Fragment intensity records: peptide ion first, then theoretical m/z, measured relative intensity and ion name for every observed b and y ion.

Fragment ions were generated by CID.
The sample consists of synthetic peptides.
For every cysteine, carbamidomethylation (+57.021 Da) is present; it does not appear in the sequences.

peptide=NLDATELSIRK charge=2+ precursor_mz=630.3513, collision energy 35
228.134	10	b2
303.214	8	y2
308.711	3	y5^2+
343.161	14	b3
373.232	4	y6^2+
414.198	5	b4
416.298	12	y3
459.274	23	y8^2+
503.330	25	y4
515.246	17	b5
516.788	43	y9^2+
557.299	10	b10^2+
573.330	35	y10^2+
616.414	100	y5
644.289	18	b6
745.457	36	y6
757.373	17	b7
844.405	18	b8
846.504	35	y7
917.541	30	y8
957.489	4	b9
1032.568	44	y9
1113.590	21	b10

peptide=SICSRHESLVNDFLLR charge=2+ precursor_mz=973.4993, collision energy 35
361.154	1	b3
401.287	3	y3
548.355	67	y4
585.290	3	b10^2+
604.287	12	b5
642.312	1	b11^2+
663.382	7	y5
699.825	15	b12^2+
741.346	7	b6
749.910	5	y12^2+
773.359	8	b13^2+
777.425	5	y6
793.426	12	y13^2+
829.901	11	b14^2+
870.389	25	b7
873.441	5	y14^2+
876.494	8	y7
886.443	5	b15^2+
957.421	4	b8
989.578	5	y8
1070.505	5	b9
1076.610	36	y9
1169.573	7	b10
1205.652	10	y10
1283.616	4	b11
1342.711	32	y11
1398.643	100	b12
1545.711	3	b13
1658.796	3	b14
1771.880	18	b15

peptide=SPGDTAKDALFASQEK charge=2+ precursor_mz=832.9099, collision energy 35
276.155	4	y2
357.140	16	b4
386.677	9	b8^2+
404.214	5	y3
422.196	3	b9^2+
447.240	2	y8^2+
458.188	6	b5
491.246	35	y4
529.225	11	b6
552.272	2	b11^2+
562.283	38	y5
568.801	7	y10^2+
587.791	5	b12^2+
604.320	3	y11^2+
631.307	2	b13^2+
654.843	46	y12^2+
657.320	21	b7
695.336	5	b14^2+
709.352	59	y6
712.357	30	y13^2+
740.868	100	y14^2+
759.857	16	b15^2+
772.347	28	b8
789.394	44	y15^2+
822.436	21	y7
843.384	12	b9
893.473	57	y8
956.468	38	b10
1008.500	78	y9
1103.537	38	b11
1136.595	50	y10
1174.574	36	b12
1207.632	27	y11
1261.606	14	b13
1308.679	28	y12
1389.664	14	b14
1423.706	7	y13
1480.728	7	y14
1518.707	12	b15

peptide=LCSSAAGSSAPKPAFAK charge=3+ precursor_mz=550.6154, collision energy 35
274.122	7	b2
448.186	2	b4
502.282	1	y10^2+
530.793	4	y11^2+
533.308	2	y5
566.311	9	y12^2+
601.830	6	y13^2+
645.346	11	y14^2+
688.862	100	y15^2+
758.456	2	y7
768.877	15	y16^2+

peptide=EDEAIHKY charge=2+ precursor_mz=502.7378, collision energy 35
182.081	23	y1
245.077	11	b2
280.663	2	y4^2+
310.176	59	y2
316.182	13	y5^2+
374.119	6	b3
380.703	45	y6^2+
412.201	22	b7^2+
438.217	23	y7^2+
445.157	11	b4
447.235	100	y3
558.241	10	b5
560.319	35	y4
631.356	38	y5
695.299	35	b6
760.399	29	y6
823.394	35	b7
875.426	2	y7

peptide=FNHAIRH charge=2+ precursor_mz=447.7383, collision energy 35
156.077	26	y1
248.653	10	y4^2+
262.119	10	b2
312.178	14	y2
317.183	100	y5^2+
370.204	8	b6^2+
374.204	16	y6^2+
399.178	20	b3
425.262	34	y3
470.215	11	b4
496.299	43	y4
583.299	10	b5
633.358	26	y5
739.400	30	b6

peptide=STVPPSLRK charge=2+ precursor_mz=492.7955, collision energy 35
189.087	2	b2
300.695	3	y5^2+
349.221	100	y6^2+
385.208	1	b4
398.756	18	y7^2+
449.279	1	y8^2+
569.293	3	b6
600.383	11	y5
697.436	55	y6
796.504	3	y7
838.478	1	b8

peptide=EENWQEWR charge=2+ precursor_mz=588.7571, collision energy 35
175.119	7	y1
259.092	5	b2
361.198	69	y2
373.135	3	b3
402.693	3	y5^2+
459.714	22	y6^2+
490.241	79	y3
524.236	13	y7^2+
559.215	5	b4
618.299	100	y4
687.273	4	b5
804.379	22	y5
816.316	6	b6
918.422	19	y6
1002.395	4	b7

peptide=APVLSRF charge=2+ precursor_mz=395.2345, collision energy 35
166.086	4	y1
169.097	20	b2
268.166	19	b3
311.190	14	y5^2+
312.695	8	b6^2+
322.187	7	y2
359.716	100	y6^2+
381.250	15	b4
409.219	35	y3
468.282	2	b5
522.303	51	y4
621.372	50	y5
624.383	5	b6
718.425	2	y6

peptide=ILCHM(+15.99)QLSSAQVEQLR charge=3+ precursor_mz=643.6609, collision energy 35
227.175	2	b2
288.203	10	y2
322.690	3	y5^2+
386.719	9	y6^2+
387.206	4	b3
400.183	7	b6^2+
416.262	26	y3
422.238	8	y7^2+
456.725	29	b7^2+
465.754	4	y8^2+
500.241	18	b8^2+
509.270	11	y9^2+
524.265	2	b4
543.757	9	b9^2+
545.304	84	y4
565.812	14	y10^2+
579.276	36	b10^2+
629.841	10	y11^2+
671.300	3	b5
692.839	100	b12^2+
757.361	19	b13^2+
771.888	2	y13^2+
772.431	51	y6
799.359	8	b6
821.390	18	b14^2+
843.468	19	y7
851.904	26	y14^2+
877.932	27	b15^2+
908.446	3	y15^2+
912.443	19	b7
930.500	16	y8
999.475	11	b8
1017.532	17	y9
1086.507	3	b9
1157.544	5	b10
1285.603	2	b11

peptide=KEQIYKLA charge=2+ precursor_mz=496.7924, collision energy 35
203.139	13	y2
258.145	5	b2
331.234	24	y3
368.224	3	y6^2+
386.203	4	b3
395.727	4	b6^2+
432.745	4	y7^2+
452.269	100	b7^2+
607.381	10	y5
662.351	19	b5
735.440	9	y6
790.446	45	b6
864.483	23	y7

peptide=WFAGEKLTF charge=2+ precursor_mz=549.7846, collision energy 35
166.086	7	y1
267.134	10	y2
334.155	35	b2
360.179	2	b6^2+
380.218	1	y3
405.192	13	b3
462.214	2	b4
467.245	7	b8^2+
508.313	9	y4
591.256	4	b5
637.356	3	y5
694.377	25	y6
719.351	2	b6
765.414	100	y7
832.435	9	b7
912.483	6	y8
933.483	17	b8

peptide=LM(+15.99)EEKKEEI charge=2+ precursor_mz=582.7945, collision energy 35
261.145	13	y2
388.205	2	b6^2+
390.187	6	y3
452.735	10	y7^2+
517.247	52	b8^2+
518.282	10	y4
519.212	12	b4
526.252	100	y8^2+
646.377	16	y5
647.307	6	b5
775.420	18	y6
904.462	34	y7
1033.487	2	b8
1051.498	2	y8

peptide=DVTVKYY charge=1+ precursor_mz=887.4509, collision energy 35
316.150	7	b3
345.145	3	y2
415.219	16	b4
473.239	26	y3
543.314	9	b5
572.308	7	y4
673.356	7	y5
706.377	100	b6
772.424	7	y6